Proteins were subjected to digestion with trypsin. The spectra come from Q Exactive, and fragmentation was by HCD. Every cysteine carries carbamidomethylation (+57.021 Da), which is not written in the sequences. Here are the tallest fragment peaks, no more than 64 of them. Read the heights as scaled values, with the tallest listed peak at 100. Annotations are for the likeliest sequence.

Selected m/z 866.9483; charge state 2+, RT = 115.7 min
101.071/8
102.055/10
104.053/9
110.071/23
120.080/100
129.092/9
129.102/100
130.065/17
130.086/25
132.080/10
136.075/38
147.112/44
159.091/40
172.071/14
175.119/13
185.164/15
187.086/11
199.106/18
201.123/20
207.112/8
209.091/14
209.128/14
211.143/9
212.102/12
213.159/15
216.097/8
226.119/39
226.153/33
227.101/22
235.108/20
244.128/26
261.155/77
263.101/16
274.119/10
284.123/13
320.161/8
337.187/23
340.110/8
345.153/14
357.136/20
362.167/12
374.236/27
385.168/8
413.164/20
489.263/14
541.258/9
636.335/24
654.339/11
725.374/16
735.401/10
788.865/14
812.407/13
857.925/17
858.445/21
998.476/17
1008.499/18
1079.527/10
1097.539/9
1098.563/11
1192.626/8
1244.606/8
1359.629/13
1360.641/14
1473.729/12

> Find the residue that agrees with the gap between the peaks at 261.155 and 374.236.
The two peaks differ by 113.081; this matches leucine or isoleucine (L/I), residue mass 113.084.

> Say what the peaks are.
147.112 y1+ | 261.155 y2+ | 374.236 y3+ | 489.263 y4+ | 636.335 y5+ | 735.401 y6+ | 1008.499 y8+ | 1079.527 y9+ | 1192.626 y10+ | 226.153 b2+ | 541.258 b5+ | 654.339 b6+ | 725.374 b7+ | 812.407 b8+ | 998.476 b9+ | 1097.539 b10+ | 1244.606 b11+ | 1359.629 b12+ | 129.102 y1-H2O+ | 130.086 y1-NH3+ | 244.128 y2-NH3+ | 209.128 b2-NH3+ | 337.187 b3-H2O+ | 857.925 precursor-H2O++ | 858.445 precursor-NH3++ | 199.106 PE-CO internal | 209.091 PE-H2O internal | 227.101 PE internal | 235.108 FD-CO internal | 263.101 FD internal | 274.119 SW internal | 284.123 PEG internal | 345.153 ASW internal | 362.167 VFD internal | 413.164 PEGE internal | 102.055 Imm-E | 120.080 Imm-F | 159.091 Imm-W | 1360.641 b12+ isotope

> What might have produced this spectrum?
{"KPEGEIASWVFDINK": "high, 99%"}

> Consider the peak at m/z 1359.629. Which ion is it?
The peak at m/z 1359.629 comes from b12+, that is, the first 12 residues (KPEGEIASWVFD), charge 1+.